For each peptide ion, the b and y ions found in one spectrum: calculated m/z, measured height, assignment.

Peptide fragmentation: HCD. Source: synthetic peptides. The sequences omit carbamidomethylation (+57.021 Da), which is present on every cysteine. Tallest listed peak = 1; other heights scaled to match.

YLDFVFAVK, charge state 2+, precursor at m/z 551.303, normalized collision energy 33
147.113 / 0.14 (y1)
246.181 / 0.15 (y2)
277.155 / 0.19 (b2)
317.218 / 0.22 (y3)
392.182 / 0.10 (b3)
464.287 / 0.35 (y4)
563.355 / 0.13 (y5)
710.424 / 0.25 (y6)
825.451 / 1.00 (y7)
938.535 / 0.24 (y8)

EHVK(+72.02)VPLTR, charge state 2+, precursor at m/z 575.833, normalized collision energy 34
175.119 / 0.19 (y1)
267.109 / 0.71 (b2)
276.167 / 0.02 (y2)
366.177 / 0.30 (b3)
389.251 / 0.02 (y3)
442.782 / 0.02 (y7^2)
486.303 / 0.76 (y4)
511.311 / 0.26 (y8^2)
566.293 / 0.10 (b4)
585.372 / 0.42 (y5)
665.362 / 0.06 (b5)
785.488 / 0.96 (y6)
884.556 / 1.00 (y7)

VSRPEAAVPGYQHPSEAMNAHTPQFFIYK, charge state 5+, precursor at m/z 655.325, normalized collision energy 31
147.113 / 0.16 (y1)
187.108 / 0.03 (b2)
285.156 / 0.06 (b5^2)
310.176 / 0.23 (y2)
320.674 / 0.08 (b6^2)
343.209 / 0.03 (b3)
356.193 / 0.23 (b7^2)
394.210 / 0.01 (y9^3)
405.727 / 0.09 (b8^2)
423.260 / 0.05 (y3)
471.758 / 0.03 (y7^2)
522.282 / 0.01 (y8^2)
526.267 / 0.01 (b15^3)
564.296 / 0.01 (b11^2)
569.304 / 0.02 (b5)
595.287 / 0.04 (y15^3)
626.330 / 0.01 (y10^2)
627.638 / 0.09 (y16^3)
640.341 / 0.34 (b6)
673.324 / 0.01 (y17^3)
711.378 / 1.00 (b7)
717.397 / 0.03 (y5)
748.871 / 0.03 (y12^2)
770.365 / 0.05 (y19^3)
777.703 / 0.01 (b22^3)
789.372 / 0.06 (y20^3)
810.447 / 0.41 (b8)
821.723 / 0.50 (y21^3)
848.911 / 0.02 (y14^2)
878.425 / 0.01 (y23^3)
892.427 / 0.04 (y15^2)
940.954 / 0.16 (y16^2)
942.508 / 0.35 (y7)
1009.483 / 0.01 (y17^2)
1011.479 / 0.03 (b19^2)
1043.556 / 0.05 (y8)
1232.081 / 0.01 (y21^2)
1251.652 / 0.01 (y10)
1567.773 / 0.01 (y13)

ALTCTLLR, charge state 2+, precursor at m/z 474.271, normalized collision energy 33
175.119 / 0.38 (y1)
185.128 / 0.25 (b2)
286.176 / 0.04 (b3)
288.203 / 0.12 (y2)
331.686 / 0.05 (y5^2)
382.210 / 0.01 (y6^2)
401.287 / 0.13 (y3)
502.335 / 0.48 (y4)
662.365 / 0.47 (y5)
763.413 / 1.00 (y6)
876.497 / 0.02 (y7)

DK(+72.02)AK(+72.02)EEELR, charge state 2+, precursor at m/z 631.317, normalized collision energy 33
175.119 / 0.13 (y1)
288.203 / 0.15 (y2)
316.150 / 0.33 (b2)
387.187 / 0.20 (b3)
417.246 / 0.07 (y3)
438.227 / 0.03 (y6^2)
473.746 / 0.01 (y7^2)
546.288 / 0.16 (y4)
573.804 / 0.02 (y8^2)
587.304 / 0.02 (b4)
675.331 / 0.35 (y5)
716.346 / 0.01 (b5)
845.389 / 0.01 (b6)
875.447 / 0.49 (y6)
946.484 / 1.00 (y7)

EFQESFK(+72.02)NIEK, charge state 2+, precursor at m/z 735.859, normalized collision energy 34
147.113 / 0.55 (y1)
276.155 / 0.28 (y2)
277.118 / 0.11 (b2)
389.239 / 0.24 (y3)
405.177 / 0.14 (b3)
425.737 / 0.08 (y6^2)
503.282 / 0.61 (y4)
534.219 / 0.05 (b4)
703.398 / 0.70 (y5)
768.320 / 0.05 (b6)
850.467 / 0.43 (y6)
937.499 / 1.00 (y7)
1066.542 / 0.75 (y8)
1194.600 / 0.23 (y9)

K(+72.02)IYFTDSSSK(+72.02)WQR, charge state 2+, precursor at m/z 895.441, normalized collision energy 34
175.119 / 0.39 (y1)
303.178 / 0.07 (y2)
314.207 / 0.49 (b2)
477.271 / 0.25 (b3)
489.257 / 0.09 (y3)
689.373 / 0.04 (y4)
776.405 / 0.10 (y5)
863.437 / 0.14 (y6)
950.469 / 0.47 (y7)
1065.496 / 0.45 (y8)
1166.544 / 0.65 (y9)
1313.612 / 0.63 (y10)
1476.675 / 1.00 (y11)
1589.759 / 0.07 (y12)

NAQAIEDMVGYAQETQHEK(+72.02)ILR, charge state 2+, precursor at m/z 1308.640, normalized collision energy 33
175.119 / 0.42 (y1)
186.087 / 0.15 (b2)
288.203 / 0.12 (y2)
314.146 / 0.83 (b3)
385.183 / 1.00 (b4)
401.287 / 0.12 (y3)
498.267 / 0.26 (b5)
601.403 / 0.19 (y4)
627.310 / 0.08 (b6)
730.446 / 0.15 (y5)
742.337 / 0.28 (b7)
822.921 / 0.09 (y13^2)
867.505 / 0.28 (y6)
873.377 / 0.09 (b8)
937.975 / 0.13 (y15^2)
995.563 / 0.10 (y7)
1096.611 / 0.36 (y8)
1152.070 / 0.09 (y19^2)
1192.530 / 0.06 (b11)
1225.654 / 0.26 (y9)
1353.712 / 0.32 (y10)
1424.749 / 0.54 (y11)
1587.812 / 0.34 (y12)
1644.834 / 0.99 (y13)
1743.902 / 0.33 (y14)
1874.943 / 0.09 (y15)
1989.970 / 0.13 (y16)

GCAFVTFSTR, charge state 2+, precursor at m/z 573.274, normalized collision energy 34
175.119 / 0.15 (y1)
218.059 / 0.47 (b2)
276.167 / 0.04 (y2)
289.096 / 0.46 (b3)
306.161 / 0.01 (y5^2)
363.199 / 0.12 (y3)
436.165 / 0.06 (b4)
510.267 / 0.23 (y4)
535.233 / 0.01 (b5)
611.315 / 0.96 (y5)
636.281 / 0.01 (b6)
710.383 / 0.90 (y6)
857.452 / 0.96 (y7)
928.489 / 1.00 (y8)

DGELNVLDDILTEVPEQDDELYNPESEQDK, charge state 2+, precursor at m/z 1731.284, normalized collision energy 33
302.098 / 0.16 (b3)
415.182 / 0.10 (b4)
529.225 / 0.11 (b5)
606.273 / 0.20 (y5)
628.294 / 0.34 (b6)
741.378 / 0.14 (b7)
832.368 / 1.00 (y7)
946.411 / 0.43 (y8)
971.432 / 0.19 (b9)
1084.516 / 0.21 (b10)
1109.475 / 0.18 (y9)
1222.559 / 0.08 (y10)
1351.601 / 0.06 (y11)
1935.809 / 0.19 (y16)